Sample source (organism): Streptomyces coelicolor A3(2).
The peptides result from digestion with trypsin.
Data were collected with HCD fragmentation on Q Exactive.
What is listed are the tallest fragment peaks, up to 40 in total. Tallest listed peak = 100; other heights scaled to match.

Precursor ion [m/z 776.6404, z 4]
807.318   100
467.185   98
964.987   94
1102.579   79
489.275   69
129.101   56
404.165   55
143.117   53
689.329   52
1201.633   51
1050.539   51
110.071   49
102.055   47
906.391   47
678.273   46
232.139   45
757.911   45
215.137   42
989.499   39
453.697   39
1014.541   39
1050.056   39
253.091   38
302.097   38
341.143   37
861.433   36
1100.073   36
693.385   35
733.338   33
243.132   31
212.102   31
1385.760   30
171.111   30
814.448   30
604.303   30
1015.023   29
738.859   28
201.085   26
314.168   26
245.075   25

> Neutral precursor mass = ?
Computed: 3102.532 Da. Method: (m/z − 1.00728) × 4.

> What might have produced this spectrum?
HDVDPNEVVAVGDEIEALVLQKEDKEGR
How sure: 99%

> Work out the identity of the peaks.
232.139 -> y2; 489.275 -> y4; 604.303 -> y5; 733.338 -> y6; 861.433 -> y7; 989.499 -> y8; 1102.579 -> y9; 1201.633 -> y10; 1385.760 -> y12; 693.385 -> y12^2; 757.911 -> y13^2; 814.448 -> y14^2; 964.987 -> y17^2; 1014.541 -> y18^2; 1050.056 -> y19^2; 253.091 -> b2; 467.185 -> b4; 678.273 -> b6; 807.318 -> b7; 404.165 -> b7^2; 906.391 -> b8; 453.697 -> b8^2; 143.117 -> int. VA-CO; 171.111 -> int. VA; 201.085 -> int. EA; 212.102 -> int. PN; 215.137 -> int. EI-CO; 243.132 -> int. EI; 245.075 -> int. DE; 302.097 -> int. GDE; 314.168 -> int. IEA; 341.143 -> int. PNE; 102.055 -> imm. E; 110.071 -> imm. H